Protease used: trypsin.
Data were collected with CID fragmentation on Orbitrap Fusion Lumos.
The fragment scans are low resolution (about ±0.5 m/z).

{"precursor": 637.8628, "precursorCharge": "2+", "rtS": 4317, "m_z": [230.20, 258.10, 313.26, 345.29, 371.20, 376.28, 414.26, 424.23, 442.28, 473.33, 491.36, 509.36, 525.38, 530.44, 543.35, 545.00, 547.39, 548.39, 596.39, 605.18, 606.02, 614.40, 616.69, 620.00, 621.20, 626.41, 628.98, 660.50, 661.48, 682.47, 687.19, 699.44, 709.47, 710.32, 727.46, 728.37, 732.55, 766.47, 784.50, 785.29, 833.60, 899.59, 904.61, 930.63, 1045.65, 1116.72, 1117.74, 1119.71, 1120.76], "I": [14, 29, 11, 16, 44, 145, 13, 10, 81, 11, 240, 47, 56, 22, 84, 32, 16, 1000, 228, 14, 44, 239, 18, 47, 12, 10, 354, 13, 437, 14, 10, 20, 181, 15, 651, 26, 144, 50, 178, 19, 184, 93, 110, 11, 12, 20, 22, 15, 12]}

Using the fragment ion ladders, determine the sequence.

Precursor: m/z 637.8628; charge: 2+; neutral mass: 1273.711 Da.

The y series goes from the C-terminus, and its starting value is water plus a proton (19.018):
y1 376.28: +357.26 = K(+229.16)
y2 491.36: +115.08 = D
y3 548.39: +57.03 = G
y4 661.48: +113.09 = L/I
y5 732.55: +71.07 = A
y6 833.60: +101.05 = T
y7 904.61: +71.01 = A
Delta (MH+ - last y): 370.11 = a stretch of undetermined residues

The b series goes from the N-terminus, and its starting value is a proton (1.007):
b 258.10: +257.09 = a mass that would fit A + W, or C(+57.02) + P, or E + Q, or R + T
b 371.20: +113.10 = L/I
b 442.28: +71.08 = A
b 543.35: +101.07 = T
b 614.40: +71.05 = A
b 727.46: +113.06 = L/I
b 784.50: +57.04 = G
b 899.59: +115.09 = D
Difference between MH+ less water and the last b ion: 357.12 = K(+229.16)

These steps get as far as {257.09}LATALGDK(+229.16), leaving the gaps open. L stands for leucine or isoleucine, which have the same mass.

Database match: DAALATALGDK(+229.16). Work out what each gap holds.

Gap 257.09 -> DAA (257.101)
Calculated mass 1273.708 Da; observed 1273.711 Da.

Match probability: 99%
Peak identities: b(3) 258.10, b(4) 371.20, y(1) 376.28, b(5) 442.28, y(2) 491.36, y(8)++ 509.36, b(6)-H2O 525.38, y(3)-H2O 530.44, b(6) 543.35, y(9)++ 545.00, y(3) 548.39, b(7)-H2O 596.39, b(7) 614.40, p-H2O++ 628.98, y(4) 661.48, a(8) 699.44, b(8)-H2O 709.47, b(8)-H2O 13C 710.32, b(8) 727.46, b(8) 13C 728.37, y(5) 732.55, b(9)-H2O 766.47, b(9) 784.50, y(6) 833.60, b(10) 899.59, y(7) 904.61